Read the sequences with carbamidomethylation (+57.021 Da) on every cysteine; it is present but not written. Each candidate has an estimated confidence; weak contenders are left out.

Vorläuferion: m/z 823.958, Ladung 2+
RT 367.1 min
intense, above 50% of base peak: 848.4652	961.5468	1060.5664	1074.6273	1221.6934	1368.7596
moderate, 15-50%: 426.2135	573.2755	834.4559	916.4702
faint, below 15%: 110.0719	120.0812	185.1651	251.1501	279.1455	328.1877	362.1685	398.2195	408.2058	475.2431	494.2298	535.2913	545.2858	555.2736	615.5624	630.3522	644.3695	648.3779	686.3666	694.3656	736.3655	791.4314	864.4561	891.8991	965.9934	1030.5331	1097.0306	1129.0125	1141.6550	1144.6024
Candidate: (+27.99)-LHFFLIGFAPLTSR 0.85 or other 0.15
Mods: formylation on the N-terminus
Molecular formula: C81H119N19O18
Calculated monoisotopic mass: 1645.8980 Da
Explained intensity: 67%
Cleavages seen: 7 of 13
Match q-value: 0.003
Observed mass: 1645.901 Da
Fragment annotation:
* 110.0719 = immonium H
* 120.0812 = immonium F
* 251.1501 = a2
* 279.1455 = b2
* 398.2195 = a3
* 408.2058 = b3-H2O
* 426.2135 = b3
* 545.2858 = a4
* 555.2736 = b4-H2O
* 573.2755 = b4
* 644.3695 = y6
* 686.3666 = b5
* 791.4314 = y7
* 848.4652 = y8
* 961.5468 = y9
* 1074.6273 = y10
* 1221.6934 = y11
* 1368.7596 = y12

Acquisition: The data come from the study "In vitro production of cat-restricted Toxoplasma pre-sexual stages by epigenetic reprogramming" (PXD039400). Organisms in this study: Homo sapiens and Toxoplasma gondii RH. Experimental condition: strain: RH AP2XII-1 mAID / AP2XI-2 mAID; material: infected human foreskin fibroblast cells; genotype: AP2XII-1 and AP2XI-2 conditional double knockdown (auxin-inducible degron); treatment: indole-3-acetic acid (AP2 depletion); time: 48 h; medium: DMEM with 10% fetal bovine serum. The peptides result from digestion with trypsin. The mass spectrometer was Q Exactive HF.